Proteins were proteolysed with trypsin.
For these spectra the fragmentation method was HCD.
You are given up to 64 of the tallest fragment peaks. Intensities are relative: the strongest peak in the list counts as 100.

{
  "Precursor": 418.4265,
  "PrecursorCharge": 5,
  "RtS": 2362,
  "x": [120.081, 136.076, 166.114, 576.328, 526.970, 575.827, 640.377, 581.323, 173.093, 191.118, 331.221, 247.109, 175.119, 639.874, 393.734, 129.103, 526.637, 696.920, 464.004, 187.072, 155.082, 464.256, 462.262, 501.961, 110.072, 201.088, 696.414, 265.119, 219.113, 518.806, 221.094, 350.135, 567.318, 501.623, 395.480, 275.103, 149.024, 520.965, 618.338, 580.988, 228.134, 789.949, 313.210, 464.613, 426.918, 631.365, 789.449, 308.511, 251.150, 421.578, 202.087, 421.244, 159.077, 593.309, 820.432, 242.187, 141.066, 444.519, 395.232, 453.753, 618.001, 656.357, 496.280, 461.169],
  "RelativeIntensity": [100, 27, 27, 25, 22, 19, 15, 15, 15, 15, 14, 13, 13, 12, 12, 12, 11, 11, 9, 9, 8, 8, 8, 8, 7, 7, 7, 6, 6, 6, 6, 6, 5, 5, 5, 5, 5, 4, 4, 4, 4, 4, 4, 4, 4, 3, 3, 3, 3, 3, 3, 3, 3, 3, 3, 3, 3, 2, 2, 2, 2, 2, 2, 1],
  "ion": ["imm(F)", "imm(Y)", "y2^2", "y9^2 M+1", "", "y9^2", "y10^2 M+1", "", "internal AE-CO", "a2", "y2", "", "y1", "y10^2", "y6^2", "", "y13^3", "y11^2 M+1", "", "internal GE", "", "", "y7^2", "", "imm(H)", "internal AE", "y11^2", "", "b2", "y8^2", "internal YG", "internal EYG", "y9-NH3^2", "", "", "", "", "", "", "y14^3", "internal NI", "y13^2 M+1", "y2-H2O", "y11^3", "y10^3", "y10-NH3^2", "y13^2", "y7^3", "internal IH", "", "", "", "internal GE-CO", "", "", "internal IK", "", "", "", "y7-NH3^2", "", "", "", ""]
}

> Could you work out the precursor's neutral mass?
Take the m/z, subtract 1.00728, multiply what remains by 5, and you get 2087.096 Da.

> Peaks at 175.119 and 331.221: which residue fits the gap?
Subtraction gives 156.102, which matches the residue mass of arginine (R) (156.101).

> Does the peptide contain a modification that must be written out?
Negative.

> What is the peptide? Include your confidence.
FAEYGEIKNIHLNLDRR - secure, 99%

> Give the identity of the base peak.
Ion imm(F) is the peak at m/z 120.081: the immonium ion of phenylalanine.

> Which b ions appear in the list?
b2.

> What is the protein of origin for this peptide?
RNA-binding protein 8A (RBM8A, Q9Y5S9), residues 93 to 109.

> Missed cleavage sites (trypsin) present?
The chain stayed uncut after K8 and R16, which makes 2.